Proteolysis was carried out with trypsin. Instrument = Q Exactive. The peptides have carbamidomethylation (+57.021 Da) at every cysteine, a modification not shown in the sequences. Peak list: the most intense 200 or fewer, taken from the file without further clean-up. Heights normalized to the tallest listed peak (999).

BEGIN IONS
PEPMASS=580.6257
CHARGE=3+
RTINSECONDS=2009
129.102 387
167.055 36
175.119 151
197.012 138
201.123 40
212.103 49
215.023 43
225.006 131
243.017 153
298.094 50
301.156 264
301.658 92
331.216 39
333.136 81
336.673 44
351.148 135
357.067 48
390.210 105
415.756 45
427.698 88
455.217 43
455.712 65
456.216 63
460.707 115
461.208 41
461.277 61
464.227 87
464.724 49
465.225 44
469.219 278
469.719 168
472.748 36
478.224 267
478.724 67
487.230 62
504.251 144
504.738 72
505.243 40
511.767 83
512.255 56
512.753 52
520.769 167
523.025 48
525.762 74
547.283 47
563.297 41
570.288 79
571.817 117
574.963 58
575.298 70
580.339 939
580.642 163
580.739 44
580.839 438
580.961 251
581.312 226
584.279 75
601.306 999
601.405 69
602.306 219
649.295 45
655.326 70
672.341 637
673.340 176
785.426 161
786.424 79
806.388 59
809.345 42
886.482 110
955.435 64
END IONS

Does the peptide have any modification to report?
No, none.

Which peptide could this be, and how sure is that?
KSNIHCNTIAPNAGSR
Confidence in the match: 99%
Alternatives: none in contention

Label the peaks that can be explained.
175.119,y1
212.103,PN internal
298.094,HC internal
301.156,y6 2+
301.658,y6 2+ isotope
336.673,y7 2+
390.210,y4
427.698,b7 2+
469.219,b8-H2O 2+
469.719,b8-H2O 2+ isotope
478.224,b8 2+
478.724,b8 2+ isotope
487.230,y5-NH3
504.251,y5
525.762,b9-H2O 2+
563.297,b5-NH3
570.288,b10 2+
584.279,y6-NH3
601.306,y6
602.306,y6 isotope
672.341,y7
673.340,y7 isotope
785.426,y8
786.424,y8 isotope
806.388,y15 2+
886.482,y9
955.435,b8

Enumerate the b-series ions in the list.
b7, b8 and b10.

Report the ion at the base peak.
m/z 601.306 represents y6, namely the last 6 residues (PNAGSR), charge 1+.

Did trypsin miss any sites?
Missed cleavages: 1; C-terminal to K1.